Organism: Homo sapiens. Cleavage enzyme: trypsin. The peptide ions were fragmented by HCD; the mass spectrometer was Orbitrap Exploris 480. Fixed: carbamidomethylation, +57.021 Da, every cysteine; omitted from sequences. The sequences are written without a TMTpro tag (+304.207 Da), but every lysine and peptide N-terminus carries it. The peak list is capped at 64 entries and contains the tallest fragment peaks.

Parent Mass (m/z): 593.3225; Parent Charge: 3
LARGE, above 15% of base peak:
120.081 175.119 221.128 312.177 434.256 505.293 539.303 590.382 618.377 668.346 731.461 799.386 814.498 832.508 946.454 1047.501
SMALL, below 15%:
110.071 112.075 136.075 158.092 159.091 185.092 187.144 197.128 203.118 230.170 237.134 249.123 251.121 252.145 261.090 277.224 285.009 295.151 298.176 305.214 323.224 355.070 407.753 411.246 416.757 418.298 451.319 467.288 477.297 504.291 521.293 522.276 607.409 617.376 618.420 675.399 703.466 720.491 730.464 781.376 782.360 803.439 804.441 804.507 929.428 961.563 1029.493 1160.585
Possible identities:
1. EALLTFMEQVHR | high
Calculated monoisotopic mass: 1776.9517 Da | Share of listed intensity explained: 83% | Cleavages seen: 11 of 11 | Protein: Adipocyte enhancer-binding protein 1 (AEBP1, Q8IUX7) | Observed mass: 1776.946 Da | Stretches of unproven order: none
Peak labels: y1 = 175.119, y2 = 312.177, y3 = 411.246, y4 = 539.303, y5 = 668.346, y6 = 799.386, y7 = 946.454, y8 = 1047.501, y9 = 1160.585, b1 = 434.256, b2 = 505.293, b3 = 618.377, b4 = 731.461, b5 = 832.508, y1-NH3 = 158.092, y2-NH3 = 295.151, y4-H2O = 521.293, y4-NH3 = 522.276, y6-H2O = 781.376, y6-NH3 = 782.360, y7-NH3 = 929.428, y8-H2O = 1029.493, b5-H2O = 814.498, b6-H2O = 961.563, a2 = 477.297, a3 = 590.382, a4 = 703.466, TF-CO internal = 221.128, VH internal = 237.134, TF internal = 249.123, ME internal = 261.090, immonium H = 110.071, immonium F = 120.081, intact tag = 305.214